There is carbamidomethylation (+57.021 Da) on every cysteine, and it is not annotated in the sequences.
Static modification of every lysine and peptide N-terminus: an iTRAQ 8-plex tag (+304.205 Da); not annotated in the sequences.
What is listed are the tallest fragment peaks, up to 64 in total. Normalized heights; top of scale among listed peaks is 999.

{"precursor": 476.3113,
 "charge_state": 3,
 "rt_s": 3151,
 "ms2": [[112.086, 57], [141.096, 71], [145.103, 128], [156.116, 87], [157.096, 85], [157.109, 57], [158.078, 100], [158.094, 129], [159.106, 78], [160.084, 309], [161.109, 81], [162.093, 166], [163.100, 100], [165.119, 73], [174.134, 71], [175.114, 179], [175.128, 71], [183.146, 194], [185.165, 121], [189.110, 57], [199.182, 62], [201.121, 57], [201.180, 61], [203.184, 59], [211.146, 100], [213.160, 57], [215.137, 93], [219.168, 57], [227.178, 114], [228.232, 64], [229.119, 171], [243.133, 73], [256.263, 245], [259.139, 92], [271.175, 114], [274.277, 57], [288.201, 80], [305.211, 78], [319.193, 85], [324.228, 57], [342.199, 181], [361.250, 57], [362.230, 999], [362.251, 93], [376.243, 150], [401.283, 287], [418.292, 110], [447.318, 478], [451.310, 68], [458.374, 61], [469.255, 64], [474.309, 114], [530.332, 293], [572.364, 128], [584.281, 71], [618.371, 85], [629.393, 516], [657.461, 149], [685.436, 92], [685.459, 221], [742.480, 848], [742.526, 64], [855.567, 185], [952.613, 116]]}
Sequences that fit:
* GLPILVELLR (near certain)
Molecular formula: C60[13C]7H119N16[15N]O16 | Precursor error: -7.4 ppm | Matched intensity: 57% | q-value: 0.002 | Measured neutral mass: 1425.912 Da | Residues whose order the peaks leave open: L9-R10
Explained peaks: [(288.20, "y2"), (401.28, "y3"), (530.33, "y4"), (629.39, "y5"), (742.48, "y6"), (855.57, "y7"), (952.61, "y8"), (362.23, "b1"), (572.36, "b3"), (685.46, "b4"), (157.11, "y1-H2O"), (158.09, "y1-NH3"), (271.18, "y2-NH3"), (447.32, "a2"), (185.17, "int(LV-CO)"), (201.12, "int(VE-CO)"), (213.16, "int(LV)"), (215.14, "int(EL-CO)"), (229.12, "int(VE)"), (243.13, "int(EL)"), (324.23, "int(LPI)"), (342.20, "int(LVE)"), (112.09, "imm(R-NH3)"), (305.21, "whole tag")]

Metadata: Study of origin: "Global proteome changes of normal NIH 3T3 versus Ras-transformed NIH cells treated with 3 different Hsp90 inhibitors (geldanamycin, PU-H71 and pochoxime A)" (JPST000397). Source organism: Mus musculus. The sample: material: cultured fibroblast cells; time: 24 h treatment; medium: DMEM with 10% fetal bovine serum; mixed in run: normal NIH-3T3 and Ras-transformed NIH-3T3 cells treated with vehicle (DMSO), geldanamycin, PU-H71 or pochoxime A. The protein sample was treated with trypsin for digestion. Data acquired on TripleTOF 5600.